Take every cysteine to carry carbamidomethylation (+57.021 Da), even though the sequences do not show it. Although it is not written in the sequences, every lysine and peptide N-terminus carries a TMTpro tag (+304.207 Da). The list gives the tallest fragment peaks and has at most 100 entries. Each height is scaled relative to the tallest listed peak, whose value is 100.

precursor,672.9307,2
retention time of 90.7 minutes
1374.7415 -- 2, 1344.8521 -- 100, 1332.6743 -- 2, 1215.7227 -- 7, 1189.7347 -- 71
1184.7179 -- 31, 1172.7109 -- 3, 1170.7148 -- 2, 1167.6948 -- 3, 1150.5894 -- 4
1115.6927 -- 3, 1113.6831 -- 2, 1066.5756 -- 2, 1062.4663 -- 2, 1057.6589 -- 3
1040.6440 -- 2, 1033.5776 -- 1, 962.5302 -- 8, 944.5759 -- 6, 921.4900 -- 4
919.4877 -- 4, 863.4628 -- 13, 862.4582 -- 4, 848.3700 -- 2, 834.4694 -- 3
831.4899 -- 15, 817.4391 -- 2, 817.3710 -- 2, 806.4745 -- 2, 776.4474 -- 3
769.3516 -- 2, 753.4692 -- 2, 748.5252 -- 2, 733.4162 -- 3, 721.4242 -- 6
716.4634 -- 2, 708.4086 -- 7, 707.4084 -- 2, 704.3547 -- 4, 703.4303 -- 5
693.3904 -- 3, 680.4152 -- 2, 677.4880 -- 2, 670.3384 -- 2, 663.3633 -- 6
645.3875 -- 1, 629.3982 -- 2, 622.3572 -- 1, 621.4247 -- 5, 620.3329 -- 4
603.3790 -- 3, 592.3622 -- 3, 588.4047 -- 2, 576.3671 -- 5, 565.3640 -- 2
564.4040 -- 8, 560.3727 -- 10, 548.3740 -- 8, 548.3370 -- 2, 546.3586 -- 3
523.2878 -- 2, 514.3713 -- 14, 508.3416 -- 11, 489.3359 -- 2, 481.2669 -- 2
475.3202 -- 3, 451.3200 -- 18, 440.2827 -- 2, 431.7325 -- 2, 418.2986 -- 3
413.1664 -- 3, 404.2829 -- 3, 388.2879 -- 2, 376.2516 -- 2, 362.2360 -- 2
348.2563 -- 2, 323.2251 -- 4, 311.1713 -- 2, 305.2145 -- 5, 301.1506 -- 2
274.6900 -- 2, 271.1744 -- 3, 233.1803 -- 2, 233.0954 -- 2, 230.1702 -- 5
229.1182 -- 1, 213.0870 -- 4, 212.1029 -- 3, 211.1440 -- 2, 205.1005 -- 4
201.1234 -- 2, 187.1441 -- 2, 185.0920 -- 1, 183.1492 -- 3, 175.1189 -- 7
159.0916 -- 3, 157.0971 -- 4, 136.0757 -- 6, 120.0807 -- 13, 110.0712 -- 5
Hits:
1. GLAGIDLILR, strong, 90%
PTMs: only the fixed ones
Formula: C55[13C]7H110N14[15N]2O16
Calculated mass: 1343.8461 Da
Explained intensity: 29%
Bonds covered: 9 of 9
Measured neutral mass: 1343.847 Da
Peak assignments: y1 175.1189; y2-NH3 271.1744; intact tag 305.2145; b1 362.2360; b2 475.3202; y4 514.3713; b3 546.3586; b4 603.3790; y5 629.3982; b5 716.4634; b6 831.4899; b7 944.5759; b8 1057.6589; precursor 1344.8521

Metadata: Sample: Rattus norvegicus. Proteolytic enzyme: trypsin. Acquired on Q Exactive HF.